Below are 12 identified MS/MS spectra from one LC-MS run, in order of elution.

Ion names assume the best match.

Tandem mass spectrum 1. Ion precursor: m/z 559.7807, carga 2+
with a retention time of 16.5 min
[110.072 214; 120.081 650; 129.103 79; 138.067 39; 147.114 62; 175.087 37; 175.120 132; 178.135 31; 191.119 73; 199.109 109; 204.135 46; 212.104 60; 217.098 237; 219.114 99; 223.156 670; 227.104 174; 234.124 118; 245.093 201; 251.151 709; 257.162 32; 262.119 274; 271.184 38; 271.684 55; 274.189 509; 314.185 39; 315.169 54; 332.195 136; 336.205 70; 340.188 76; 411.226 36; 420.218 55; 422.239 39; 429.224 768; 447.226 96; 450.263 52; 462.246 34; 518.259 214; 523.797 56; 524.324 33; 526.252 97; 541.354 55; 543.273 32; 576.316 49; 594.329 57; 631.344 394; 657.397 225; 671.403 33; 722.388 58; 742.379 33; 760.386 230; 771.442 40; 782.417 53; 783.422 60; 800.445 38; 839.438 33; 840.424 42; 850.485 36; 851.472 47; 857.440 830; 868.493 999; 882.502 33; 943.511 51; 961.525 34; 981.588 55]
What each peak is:
y1 +K 147.114
y2 +G 204.135
y3 +Q 332.195
y4 +D 447.226
y5 +A 518.259
y6 +L 631.344
y7 +E 760.386
y8 +P 857.440
y8^2 429.224
b2 +FN 262.119
y1-H2O 129.103
y3-H2O 314.185
y3-NH3 315.169
y7-H2O 742.379
y8-H2O^2 420.218
b2-NH3 245.093
a2 234.124
internal-PE-CO 199.109
internal-NP 212.104
internal-PE 227.104
internal-PEL 340.188
internal-PELA 411.226
internal-PELAD 526.252
imm F 120.081
Assignment: FNPELADQGK (prob. 99%)
Looks chimeric with: HLPNPLTAQK, charge 2, m/z 559.82; its peaks: b2 251.151, b4 462.246, y6 657.397, y7 771.442, y8 868.493

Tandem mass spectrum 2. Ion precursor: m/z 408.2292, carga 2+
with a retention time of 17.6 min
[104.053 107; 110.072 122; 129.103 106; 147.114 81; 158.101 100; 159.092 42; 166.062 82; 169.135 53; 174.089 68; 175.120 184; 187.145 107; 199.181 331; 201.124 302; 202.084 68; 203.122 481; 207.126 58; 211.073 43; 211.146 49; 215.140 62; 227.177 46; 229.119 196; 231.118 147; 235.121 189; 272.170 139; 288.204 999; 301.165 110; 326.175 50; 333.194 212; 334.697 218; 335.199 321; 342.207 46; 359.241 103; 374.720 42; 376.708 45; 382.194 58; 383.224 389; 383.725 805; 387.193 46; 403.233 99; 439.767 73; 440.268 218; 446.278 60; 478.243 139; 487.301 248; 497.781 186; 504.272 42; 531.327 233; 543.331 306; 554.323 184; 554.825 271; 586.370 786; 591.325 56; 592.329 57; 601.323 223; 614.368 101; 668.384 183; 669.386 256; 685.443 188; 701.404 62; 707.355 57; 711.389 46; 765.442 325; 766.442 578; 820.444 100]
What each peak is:
y1 +K 147.114
y2 +W 333.194
y3 +I 446.278
y4 +P 543.331
y4^2 272.170
y5 +A 614.368
y6 +S 701.404
b2 +NS 202.084
y1-H2O 129.103
a2 174.089
imm W 159.092
Assignment: NSAPIWK (prob. 90%)
Looks chimeric with: ILDLPHKDLR, charge 3, m/z 407.25; its peaks: y1 175.120, b2 227.177, y2 288.204, b3 342.207, y3 403.233, y4 531.327, y5 668.384, y6 765.442

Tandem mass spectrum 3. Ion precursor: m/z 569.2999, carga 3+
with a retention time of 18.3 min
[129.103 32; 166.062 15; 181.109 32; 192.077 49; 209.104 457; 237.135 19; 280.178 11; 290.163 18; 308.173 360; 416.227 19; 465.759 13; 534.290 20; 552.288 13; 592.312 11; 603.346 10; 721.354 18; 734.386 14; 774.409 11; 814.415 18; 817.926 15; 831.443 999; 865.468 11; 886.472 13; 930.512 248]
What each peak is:
y5 592.312
y6 +E 721.354
y13^2 774.409
y14^2 +S 817.926
y1-H2O 129.103
Assignment: ASEIRELSVEEMKGK (prob. 90%)
Looks chimeric with: AHVPMSEVLR, charge 2, m/z 569.81; its peaks: b2 209.104, b3 308.173, y5 603.346, y6 734.386, y7 831.443, y8 930.512

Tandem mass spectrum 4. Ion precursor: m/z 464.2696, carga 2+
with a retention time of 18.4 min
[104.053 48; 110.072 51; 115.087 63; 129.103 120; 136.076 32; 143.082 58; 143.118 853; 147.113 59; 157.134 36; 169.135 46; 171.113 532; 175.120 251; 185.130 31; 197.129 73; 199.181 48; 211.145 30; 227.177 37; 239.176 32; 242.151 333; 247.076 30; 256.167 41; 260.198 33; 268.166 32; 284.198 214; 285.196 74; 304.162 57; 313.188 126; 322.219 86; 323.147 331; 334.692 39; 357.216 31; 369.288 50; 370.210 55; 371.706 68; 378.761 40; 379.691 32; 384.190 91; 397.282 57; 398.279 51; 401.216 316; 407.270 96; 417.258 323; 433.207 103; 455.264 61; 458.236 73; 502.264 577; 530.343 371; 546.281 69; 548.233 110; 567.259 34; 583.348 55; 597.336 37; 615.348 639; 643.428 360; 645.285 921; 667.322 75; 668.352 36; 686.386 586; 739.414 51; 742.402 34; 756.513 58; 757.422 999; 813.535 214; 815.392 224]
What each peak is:
y1 +R 175.120
y2 +E 304.162
y3 +P 401.216
y4 +T 502.264
y5 +L 615.348
y6 +A 686.386
y7 +A 757.422
b2 +GI 171.113
b3 +A 242.151
b4 +A 313.188
y3-NH3 384.190
y5-H2O 597.336
y6-H2O^2 334.692
y7-H2O 739.414
y7-H2O^2 370.210
a2 143.118
p-H2O^2 455.264
internal-AA-CO 115.087
internal-AA 143.082
internal-IA-CO 157.134
internal-IA 185.130
internal-IAA 256.167
internal-AALT 357.216
Assignment: GIAALTPER (prob. 99%)
Looks chimeric with: IGILIGGKR, charge 2, m/z 463.81; its peaks: b3 284.198, b4 397.282, y4 417.258, y5 530.343, y6 643.428, y7 756.513, y8 813.535

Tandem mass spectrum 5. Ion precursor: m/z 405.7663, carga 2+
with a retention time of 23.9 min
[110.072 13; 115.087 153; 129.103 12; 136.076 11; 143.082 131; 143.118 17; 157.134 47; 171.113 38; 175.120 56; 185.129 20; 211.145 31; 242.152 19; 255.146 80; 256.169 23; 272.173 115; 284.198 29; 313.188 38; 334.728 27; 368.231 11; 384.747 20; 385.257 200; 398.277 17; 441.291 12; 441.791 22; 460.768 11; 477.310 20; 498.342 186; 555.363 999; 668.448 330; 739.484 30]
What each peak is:
y1 +R 175.120
y2 +P 272.173
y3 +I 385.257
y4 +I 498.342
y5 +G 555.363
y6 +L 668.448
y6^2 334.728
y7 +A 739.484
b2 +AA 143.082
b3 +L 256.169
b4 +G 313.188
y2-NH3 255.146
y3-NH3 368.231
a2 115.087
internal-LG-CO 143.118
internal-AL-CO 157.134
internal-LG 171.113
internal-AL 185.129
internal-IP 211.145
internal-ALG 242.152
internal-LGI 284.198
Assignment: AALGIIPR (prob. 99%)

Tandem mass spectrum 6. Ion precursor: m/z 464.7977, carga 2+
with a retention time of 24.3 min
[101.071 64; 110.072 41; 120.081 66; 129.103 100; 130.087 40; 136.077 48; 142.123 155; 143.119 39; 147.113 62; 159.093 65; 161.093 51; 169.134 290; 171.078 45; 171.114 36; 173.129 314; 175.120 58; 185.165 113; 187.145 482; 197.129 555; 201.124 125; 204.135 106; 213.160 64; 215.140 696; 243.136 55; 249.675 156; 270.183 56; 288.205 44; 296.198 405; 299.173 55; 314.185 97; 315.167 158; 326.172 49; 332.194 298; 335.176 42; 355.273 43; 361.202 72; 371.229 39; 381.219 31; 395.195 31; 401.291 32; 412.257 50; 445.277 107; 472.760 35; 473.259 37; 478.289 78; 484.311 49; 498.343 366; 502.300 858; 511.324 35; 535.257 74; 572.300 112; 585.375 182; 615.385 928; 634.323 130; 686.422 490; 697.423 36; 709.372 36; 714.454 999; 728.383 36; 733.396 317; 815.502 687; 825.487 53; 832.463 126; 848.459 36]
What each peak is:
y1 +K 147.113
y2 +G 204.135
y3 +Q 332.194
y4 +I 445.277
y5 +G 502.300
y6 +L 615.385
y7 +V 714.454
y8 +T 815.502
b2 +IT 215.140
b5 +VLG 484.311
y1-H2O 129.103
y1-NH3 130.087
y3-H2O 314.185
y3-NH3 315.167
y7-NH3 697.423
b2-H2O 197.129
b3-H2O 296.198
a2 187.145
internal-LG-CO 143.119
internal-LG 171.114
internal-TV-CO 173.129
internal-VL-CO 185.165
internal-TV 201.124
internal-VL 213.160
internal-VLG 270.183
internal-GIQ 299.173
internal-TVLG 371.229
internal-LGIQ 412.257
imm Q 101.071
Assignment: ITVLGIQGK (prob. 99%)
Looks chimeric with: EITSPLLR, charge 2, m/z 464.78; its peaks: y1 175.120, b2 243.136, y2 288.205, y3 401.291, y4 498.343, y5 585.375, y6 686.422

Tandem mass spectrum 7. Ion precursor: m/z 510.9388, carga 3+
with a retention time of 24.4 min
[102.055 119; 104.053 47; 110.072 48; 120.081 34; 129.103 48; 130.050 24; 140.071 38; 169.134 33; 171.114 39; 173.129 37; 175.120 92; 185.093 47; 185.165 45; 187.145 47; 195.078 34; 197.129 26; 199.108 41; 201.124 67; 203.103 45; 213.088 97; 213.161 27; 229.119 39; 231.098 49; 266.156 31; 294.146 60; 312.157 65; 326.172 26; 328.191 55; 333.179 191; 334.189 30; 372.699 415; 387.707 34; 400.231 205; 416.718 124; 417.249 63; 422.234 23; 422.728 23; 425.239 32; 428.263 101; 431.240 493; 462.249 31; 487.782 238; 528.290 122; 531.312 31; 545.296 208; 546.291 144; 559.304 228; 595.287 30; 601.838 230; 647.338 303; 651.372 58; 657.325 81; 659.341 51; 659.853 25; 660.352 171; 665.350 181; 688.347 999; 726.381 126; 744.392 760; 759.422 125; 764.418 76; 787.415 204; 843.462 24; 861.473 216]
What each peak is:
y1 +R 175.120
y3 +LE 417.249
y4 +E 546.291
y5 +T 647.338
y6 +P 744.392
y6^2 372.699
y7 +V 843.462
y7^2 422.234
b4 428.263
b5 +M 559.304
b6 +E 688.347
b7 +V 787.415
y6-H2O 726.381
a5 531.312
a6 660.352
a7 759.422
internal-VP-CO 169.134
internal-PT-CO 171.114
internal-VP 197.129
internal-PT 199.108
internal-EV-CO 201.124
internal-TE-CO 203.103
internal-TE-H2O 213.088
internal-EV 229.119
internal-TE 231.098
internal-EVP 326.172
imm E 102.055
imm M 104.053
Assignment: RLTGMEVPTELER (prob. 99%)

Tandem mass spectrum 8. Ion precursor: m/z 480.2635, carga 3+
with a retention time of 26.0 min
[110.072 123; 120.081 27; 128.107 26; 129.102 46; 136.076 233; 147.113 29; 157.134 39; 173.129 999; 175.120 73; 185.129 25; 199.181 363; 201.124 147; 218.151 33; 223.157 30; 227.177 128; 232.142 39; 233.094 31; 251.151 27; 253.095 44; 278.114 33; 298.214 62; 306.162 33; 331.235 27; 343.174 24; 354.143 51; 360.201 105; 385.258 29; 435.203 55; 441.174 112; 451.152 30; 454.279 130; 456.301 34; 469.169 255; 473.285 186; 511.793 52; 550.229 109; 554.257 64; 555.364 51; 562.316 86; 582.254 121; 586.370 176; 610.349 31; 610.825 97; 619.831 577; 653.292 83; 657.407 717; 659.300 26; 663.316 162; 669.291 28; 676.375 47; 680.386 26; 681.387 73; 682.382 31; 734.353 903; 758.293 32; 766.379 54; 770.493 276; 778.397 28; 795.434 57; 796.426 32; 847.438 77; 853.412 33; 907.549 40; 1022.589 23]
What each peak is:
y1 +R 175.120
y2 +G 232.142
y3 +Q 360.201
y4 +L 473.285
y5 +I 586.370
y6 +A 657.407
y7 +I 770.493
y8 +H 907.549
y8^2 454.279
y9 +D 1022.589
y9^2 511.793
y10^2 +T 562.316
y11^2 +D 619.831
y12^2 +L 676.375
b2 +SL 201.124
b6 669.291
b8 +IA 853.412
y3-NH3 343.174
y11-H2O^2 610.825
a2 173.129
internal-IA-CO 157.134
internal-IA 185.129
internal-HI-CO 223.157
internal-HI 251.151
internal-DH 253.095
internal-TDH 354.143
internal-DTDH 469.169
imm H 110.072
Assignment: SLDTDHIAILQGR (prob. 99%)
Looks chimeric with: LIAIDEMR, charge 2, m/z 480.77; its peaks: b2 227.177, b3 298.214, y2 306.162, y3 435.203, y4 550.229, y5 663.316, y6 734.353, y7 847.438

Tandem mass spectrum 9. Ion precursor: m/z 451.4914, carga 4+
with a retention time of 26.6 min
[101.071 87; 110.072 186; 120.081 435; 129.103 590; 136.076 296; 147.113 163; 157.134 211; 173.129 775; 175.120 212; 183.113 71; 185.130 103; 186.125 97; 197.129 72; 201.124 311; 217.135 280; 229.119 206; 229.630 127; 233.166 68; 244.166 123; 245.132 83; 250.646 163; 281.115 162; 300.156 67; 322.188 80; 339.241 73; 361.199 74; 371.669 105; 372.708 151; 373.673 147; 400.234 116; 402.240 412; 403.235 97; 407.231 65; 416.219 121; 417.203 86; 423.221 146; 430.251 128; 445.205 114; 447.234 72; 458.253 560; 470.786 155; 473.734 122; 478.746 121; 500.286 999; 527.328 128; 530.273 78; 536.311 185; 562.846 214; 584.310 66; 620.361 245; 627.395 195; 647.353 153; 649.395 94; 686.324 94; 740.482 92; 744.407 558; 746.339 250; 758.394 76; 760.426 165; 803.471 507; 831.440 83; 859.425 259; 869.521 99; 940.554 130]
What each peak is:
y1 +R 175.120
y2 +W 361.199
y3 +P 458.253
y3^2 229.630
y5^2 +GK 322.188
y6 +D 758.394
b2 +KG 186.125
b6 686.324
b7^2 +F 417.203
p-NH3^4 447.234
imm H 110.072
imm F 120.081
Assignment: KGDTFHFIVDGKPWR (prob. 99%)

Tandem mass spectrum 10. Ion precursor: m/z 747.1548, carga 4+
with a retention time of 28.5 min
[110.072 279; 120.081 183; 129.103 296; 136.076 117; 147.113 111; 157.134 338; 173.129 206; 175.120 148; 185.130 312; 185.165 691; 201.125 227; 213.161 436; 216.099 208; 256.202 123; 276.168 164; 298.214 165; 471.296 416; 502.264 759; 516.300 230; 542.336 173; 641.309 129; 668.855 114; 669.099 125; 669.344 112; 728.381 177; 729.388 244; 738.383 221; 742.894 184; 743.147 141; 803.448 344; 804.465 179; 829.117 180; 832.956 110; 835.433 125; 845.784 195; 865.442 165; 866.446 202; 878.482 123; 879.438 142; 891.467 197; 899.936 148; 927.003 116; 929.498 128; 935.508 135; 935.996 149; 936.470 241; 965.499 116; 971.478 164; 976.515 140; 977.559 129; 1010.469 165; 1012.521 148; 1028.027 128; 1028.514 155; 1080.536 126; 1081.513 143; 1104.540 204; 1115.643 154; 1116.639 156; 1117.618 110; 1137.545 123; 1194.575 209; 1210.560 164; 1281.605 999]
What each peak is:
y1 +R 175.120
y2 +T 276.168
y4 +PE 502.264
y8 976.515
y13^2 804.465
y15^2 +DF 935.508
y21^3 845.784
y22^3 +H 891.467
y22^4 668.855
b2 +SL 201.125
y15-NH3^2 927.003
a2 173.129
p-NH3^4 742.894
imm H 110.072
imm F 120.081
p-NH3^4 M+1 743.147
Assignment: SLLHTLAENHDFKRPHIVIFDPETR (prob. 90%)
Looks chimeric with: ALLAADGHVTSVGDEGGFAPNLK, charge 3, m/z 747.05; its peaks: y1 147.113, b2 185.130, b3 298.214, y4 471.296, y5 542.336, y8 803.448, y11 1104.540

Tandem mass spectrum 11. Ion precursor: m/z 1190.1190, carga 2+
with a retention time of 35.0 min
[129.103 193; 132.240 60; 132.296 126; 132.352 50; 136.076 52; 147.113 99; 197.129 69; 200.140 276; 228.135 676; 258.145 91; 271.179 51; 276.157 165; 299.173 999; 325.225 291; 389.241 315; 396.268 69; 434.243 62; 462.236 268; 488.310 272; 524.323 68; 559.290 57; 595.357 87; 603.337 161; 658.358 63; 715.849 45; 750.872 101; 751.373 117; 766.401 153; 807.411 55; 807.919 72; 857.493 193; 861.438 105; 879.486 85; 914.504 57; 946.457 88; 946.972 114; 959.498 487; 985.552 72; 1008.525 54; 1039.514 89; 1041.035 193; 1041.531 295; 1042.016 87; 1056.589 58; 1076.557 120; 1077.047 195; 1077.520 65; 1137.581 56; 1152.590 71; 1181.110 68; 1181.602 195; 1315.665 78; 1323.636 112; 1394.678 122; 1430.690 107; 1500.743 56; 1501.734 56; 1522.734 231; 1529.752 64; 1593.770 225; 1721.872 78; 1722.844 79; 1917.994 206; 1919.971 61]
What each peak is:
y1 +K 147.113
y2 +E 276.157
y3 +L 389.241
y4 +V 488.310
y5 +D 603.337
y6 +Y 766.401
y7 +L 879.486
y8 +E 1008.525
y9 +E 1137.581
y11 +GE 1323.636
y12 +A 1394.678
y14 +GA 1522.734
y15 +A 1593.770
y16 +K 1721.872
y16^2 861.438
y18 +PV 1917.994
y18^2 959.498
y19^2 +Y 1041.035
y20^2 +A 1076.557
b2 +NI 228.135
b3 +A 299.173
b4 +Y 462.236
b5 +P 559.290
b6 +V 658.358
b8 +KA 857.493
b10 +GA 985.552
b11 +A 1056.589
b15 1500.743
b15^2 750.872
b16^2 +L 807.411
b18^2 +YD 946.457
y1-H2O 129.103
y2-H2O 258.145
a2 200.140
a3 271.179
a4 434.243
p-H2O^2 1181.110
p-NH3^2 1181.602
internal-PV 197.129
internal-PVK 325.225
internal-PVKAGA 524.323
imm Y 136.076
b15^2 M+1 751.373
b16^2 M+1 807.919
y19^2 M+1 1041.531
b15 M+1 1501.734
Assignment: NIAYPVKAGAAGEEELYDVLEK (prob. 99%)

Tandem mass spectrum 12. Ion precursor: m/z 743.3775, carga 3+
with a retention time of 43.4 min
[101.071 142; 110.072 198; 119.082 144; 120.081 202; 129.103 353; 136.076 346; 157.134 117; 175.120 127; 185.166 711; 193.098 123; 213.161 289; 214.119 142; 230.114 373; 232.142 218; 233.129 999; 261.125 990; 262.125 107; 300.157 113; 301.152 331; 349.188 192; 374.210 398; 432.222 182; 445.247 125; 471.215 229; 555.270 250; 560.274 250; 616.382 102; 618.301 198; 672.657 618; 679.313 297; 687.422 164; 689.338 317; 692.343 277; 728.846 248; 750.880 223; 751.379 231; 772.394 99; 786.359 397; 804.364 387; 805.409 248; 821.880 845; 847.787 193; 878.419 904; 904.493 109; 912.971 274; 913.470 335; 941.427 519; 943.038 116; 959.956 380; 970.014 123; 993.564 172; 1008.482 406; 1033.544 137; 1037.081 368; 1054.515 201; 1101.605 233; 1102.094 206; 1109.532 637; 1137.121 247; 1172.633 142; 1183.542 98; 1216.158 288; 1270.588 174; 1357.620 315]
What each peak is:
y1 +R 175.120
y2 +G 232.142
y4 +AE 432.222
y5 +W 618.301
y6 +A 689.338
y7 +D 804.364
y8 +H 941.427
y8^2 471.215
y9 +I 1054.515
y11 +SE 1270.588
y12 +S 1357.620
y12^2 679.313
y13^2 +V 728.846
y14^2 +D 786.359
y15^2 +A 821.880
y16^2 +L 878.419
y17^2 +Y 959.956
y18^2 +P 1008.482
y18^3 672.657
b2 +LV 213.161
a2 185.166
internal-PY-CO 233.129
internal-PY 261.125
internal-LAD 300.157
internal-PYL 374.210
internal-PYLA 445.247
internal-PYLAD 560.274
imm H 110.072
imm Y 136.076
Assignment: LVPYLADVSSEIHDAWAEGR (prob. 99%)

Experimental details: The study covers Nitratidesulfovibrio vulgaris str. Hildenborough and Methanococcus maripaludis S2. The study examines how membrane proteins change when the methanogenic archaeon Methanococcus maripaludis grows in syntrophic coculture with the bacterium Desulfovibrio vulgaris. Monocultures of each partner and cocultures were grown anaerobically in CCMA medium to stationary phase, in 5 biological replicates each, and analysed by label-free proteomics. Recorded for this sample: material: whole cells; medium: CCMA medium, anaerobic, 37 °C; time: stationary phase. Digestion: trypsin. Acquisition details: instrument Orbitrap Exploris 480, fragmentation HCD.